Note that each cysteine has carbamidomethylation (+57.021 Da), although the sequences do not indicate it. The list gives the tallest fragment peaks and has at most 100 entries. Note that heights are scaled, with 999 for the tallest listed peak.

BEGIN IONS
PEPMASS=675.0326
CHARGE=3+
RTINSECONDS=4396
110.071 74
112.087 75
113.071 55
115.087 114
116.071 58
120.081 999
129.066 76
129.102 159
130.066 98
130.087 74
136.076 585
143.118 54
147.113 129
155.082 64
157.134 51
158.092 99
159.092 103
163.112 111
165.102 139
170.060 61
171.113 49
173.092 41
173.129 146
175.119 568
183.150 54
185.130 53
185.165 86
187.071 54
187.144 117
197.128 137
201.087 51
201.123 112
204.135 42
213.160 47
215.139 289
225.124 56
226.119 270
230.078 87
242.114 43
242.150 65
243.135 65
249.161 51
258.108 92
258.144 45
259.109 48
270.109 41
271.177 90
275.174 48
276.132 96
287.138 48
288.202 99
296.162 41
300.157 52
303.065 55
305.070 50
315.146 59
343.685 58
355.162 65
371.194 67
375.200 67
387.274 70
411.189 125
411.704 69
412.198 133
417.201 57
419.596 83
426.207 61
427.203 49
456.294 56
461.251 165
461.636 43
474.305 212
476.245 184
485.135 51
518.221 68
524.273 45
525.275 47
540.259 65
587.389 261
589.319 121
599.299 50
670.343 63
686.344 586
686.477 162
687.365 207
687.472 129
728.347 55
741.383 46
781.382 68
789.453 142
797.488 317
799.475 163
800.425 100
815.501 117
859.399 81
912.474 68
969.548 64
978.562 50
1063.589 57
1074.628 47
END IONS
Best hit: EIADLGEALAAAVIPQWQK 0.99
Mods: none; Theoretical neutral mass: 2022.0786 Da; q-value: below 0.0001; Measured neutral mass: 2022.076 Da; Residues whose order the peaks leave open: E1-I2, A3-G6, A8-L9, A12-I14
Ions assigned: 147.113 [y1]; 275.174 [y2]; 461.251 [y3]; 589.319 [y4]; 343.685 [y5^2]; 969.548 [y8]; 243.135 [b2]; 599.299 [b6]; 728.347 [b7]; 912.474 [b9]; 129.102 [y1-18]; 130.087 [y1-17]; 258.144 [y2-17]; 789.453 [y15-17^2]; 225.124 [b2-18]; 296.162 [b3-18]; 411.189 [b4-18]; 524.273 [b5-18]; 781.382 [b8-18]; 215.139 [a2]; 159.092 [imm. W]

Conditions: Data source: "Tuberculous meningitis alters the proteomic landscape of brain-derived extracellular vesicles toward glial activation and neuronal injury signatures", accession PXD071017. Organism: Oryctolagus cuniculus. Sample details: material: brain-derived extracellular vesicles. enzyme=trypsin. MS instrument: Orbitrap Exploris 240.